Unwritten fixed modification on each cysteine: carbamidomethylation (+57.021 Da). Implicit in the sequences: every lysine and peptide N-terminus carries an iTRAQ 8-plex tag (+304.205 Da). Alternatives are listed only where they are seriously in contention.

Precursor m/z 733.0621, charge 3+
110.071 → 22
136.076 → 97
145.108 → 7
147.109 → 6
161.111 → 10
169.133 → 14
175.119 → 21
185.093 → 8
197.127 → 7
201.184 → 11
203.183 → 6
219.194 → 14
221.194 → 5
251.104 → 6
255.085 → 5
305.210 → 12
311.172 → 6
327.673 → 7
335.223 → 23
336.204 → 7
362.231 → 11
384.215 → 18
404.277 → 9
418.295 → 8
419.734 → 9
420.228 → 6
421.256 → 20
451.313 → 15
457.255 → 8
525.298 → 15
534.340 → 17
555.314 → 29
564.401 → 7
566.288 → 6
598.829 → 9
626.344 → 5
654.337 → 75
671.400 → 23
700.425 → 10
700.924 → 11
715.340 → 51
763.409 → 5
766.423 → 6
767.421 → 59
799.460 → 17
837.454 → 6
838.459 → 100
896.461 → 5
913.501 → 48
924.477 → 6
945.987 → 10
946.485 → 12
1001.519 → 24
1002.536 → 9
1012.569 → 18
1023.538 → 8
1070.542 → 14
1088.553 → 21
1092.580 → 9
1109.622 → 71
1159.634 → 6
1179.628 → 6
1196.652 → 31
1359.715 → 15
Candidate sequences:
1. GYELAYSPVNQHIFVR (very high, 99%)
PTMs: only the fixed ones; Explained intensity: 72%; Bond coverage: 14 of 15; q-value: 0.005; Protein: Iron starvation induced protein (ISIP1, B7GA90); Location: 225-240; Specificity: one end was not made by the enzyme
Peak labels: 838.459 b5; 136.076 Y immonium; 654.337 b3; 1109.622 y9; 767.421 b4; 913.501 y7; 1196.652 y10; 555.314 y9 2+; 1001.519 b6; 671.400 y5; 110.071 H immonium; 175.119 y1; 1088.553 b7; 421.256 y3; 1012.569 y8; 799.460 y6; 534.340 y4; 525.298 b2; 1359.715 y11; 1070.542 b7-H2O; 169.133 internal PV-CO; 305.210 tag ion; 362.231 b1; 598.829 y10 2+; 457.255 y7 2+; 185.093 internal SP; 336.204 y5 2+; 197.127 internal PV; 311.172 internal PVN; 1179.628 y10-NH3; 251.104 internal YS; 626.344 a3; 763.409 y13-H2O 2+

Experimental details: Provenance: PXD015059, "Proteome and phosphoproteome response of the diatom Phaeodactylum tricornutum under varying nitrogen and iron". Sample organism: Phaeodactylum tricornutum. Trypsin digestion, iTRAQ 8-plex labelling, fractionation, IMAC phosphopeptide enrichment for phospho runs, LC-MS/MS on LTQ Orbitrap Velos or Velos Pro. Recorded for this sample: material: cells. The proteins were cleaved with trypsin. The instrument in this experiment was LTQ Orbitrap Velos.